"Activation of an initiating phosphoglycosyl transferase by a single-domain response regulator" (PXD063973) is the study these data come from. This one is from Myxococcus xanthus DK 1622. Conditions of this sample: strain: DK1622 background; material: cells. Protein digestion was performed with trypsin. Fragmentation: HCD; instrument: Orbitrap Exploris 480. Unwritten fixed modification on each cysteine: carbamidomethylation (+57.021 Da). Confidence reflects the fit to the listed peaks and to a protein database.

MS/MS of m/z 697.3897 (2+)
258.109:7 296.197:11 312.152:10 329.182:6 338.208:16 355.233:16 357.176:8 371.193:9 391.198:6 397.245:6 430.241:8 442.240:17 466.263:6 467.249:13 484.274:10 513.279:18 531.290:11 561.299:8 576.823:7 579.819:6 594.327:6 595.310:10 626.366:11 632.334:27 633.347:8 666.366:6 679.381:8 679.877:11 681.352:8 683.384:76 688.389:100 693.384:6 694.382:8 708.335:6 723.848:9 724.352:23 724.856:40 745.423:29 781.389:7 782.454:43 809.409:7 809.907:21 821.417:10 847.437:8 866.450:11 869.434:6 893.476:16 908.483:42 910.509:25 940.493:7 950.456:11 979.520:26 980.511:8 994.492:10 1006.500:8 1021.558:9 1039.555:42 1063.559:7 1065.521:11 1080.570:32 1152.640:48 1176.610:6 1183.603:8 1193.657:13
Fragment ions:
430.24,y4+
531.29,y5+ +T
632.33,y6+ +T
745.42,y7+ +L
908.48,y8+ +Y
979.52,y9+ +A
1080.57,y10+ +T
1193.66,y11+ +L
1021.56,b10+
513.28,y5-H2O+
296.20,b3-H2O+
397.25,b4-H2O+
688.39,precursor-H2O++
Possible sequences:
1. VTLTAYLTTGTRP, very strong
Error: +2.6 ppm
Intensity explained: 32%
Backbone bonds with an ion: 9 of 12
From protein: Methyltransferase, UbiE/COQ5 family (MXAN_3033, Q1D7Y1)
Species: Myxococcus xanthus